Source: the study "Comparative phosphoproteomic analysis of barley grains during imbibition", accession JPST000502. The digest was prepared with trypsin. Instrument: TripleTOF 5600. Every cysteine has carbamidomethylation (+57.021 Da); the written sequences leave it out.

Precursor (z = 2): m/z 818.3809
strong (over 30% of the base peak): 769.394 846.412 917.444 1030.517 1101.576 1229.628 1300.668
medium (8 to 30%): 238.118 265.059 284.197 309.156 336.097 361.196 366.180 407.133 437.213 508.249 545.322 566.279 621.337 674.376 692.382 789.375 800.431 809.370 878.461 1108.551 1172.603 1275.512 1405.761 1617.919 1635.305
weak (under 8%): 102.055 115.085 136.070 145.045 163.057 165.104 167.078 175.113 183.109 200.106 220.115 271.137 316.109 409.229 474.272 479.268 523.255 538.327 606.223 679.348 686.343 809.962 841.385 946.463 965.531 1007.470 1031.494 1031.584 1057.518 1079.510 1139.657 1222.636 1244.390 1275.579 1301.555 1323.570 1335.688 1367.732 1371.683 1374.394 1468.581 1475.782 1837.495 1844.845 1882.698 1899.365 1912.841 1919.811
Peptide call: S[Phospho]PAAGAALAGDEAIWR, confident
Formula: C68H107N20O25P
Calculated monoisotopic mass: 1634.7454 Da
Matched intensity: 69%
Cleavages seen: 11 of 15
Assigned peaks:
immonium E 102.06
b3-H3PO4 238.12
b2 265.06
b4-H3PO4 309.16
b3 336.10
y2 361.20
b5-H3PO4 366.18
b4 407.13
b6-H3PO4 437.21
b7-H3PO4 508.25
y4 545.32
b7 606.22
b8-H3PO4 621.34
y14 2+ 686.34
b9-H3PO4 692.38
precursor-H3PO4 2+ 769.39
y6 789.38
precursor-H2O 2+ 809.37
y7 846.41
y8 917.44
y9 1030.52
y10 1101.58
y11 1172.60
y12 1229.63
b14 1275.58
y13 1300.67
y14 1371.68